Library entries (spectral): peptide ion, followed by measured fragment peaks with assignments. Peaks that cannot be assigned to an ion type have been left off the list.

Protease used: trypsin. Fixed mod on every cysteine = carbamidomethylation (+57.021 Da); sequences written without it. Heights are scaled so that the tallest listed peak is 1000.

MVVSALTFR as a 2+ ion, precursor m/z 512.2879
72.081 936 "immonium V",
74.060 185 "immonium T",
86.096 838 "immonium L/I",
104.053 257 "immonium M",
120.081 324 "immonium F",
159.077 20 "SA internal",
159.113 37 "VS-28 internal",
169.096 23 "VS-18 internal",
175.119 161 "y1",
187.108 21 "VS internal",
203.121 1000 "a2",
231.116 422 "b2",
305.161 31 "y2-17",
322.186 23 "y2",
406.206 24 "y3-17",
423.233 84 "y3",
536.322 80 "y4",
607.356 118 "y5",
677.364 26 "y6-17",
694.389 343 "y6",
793.457 510 "y7",
892.526 26 "y8"
Assignment confidence: 99%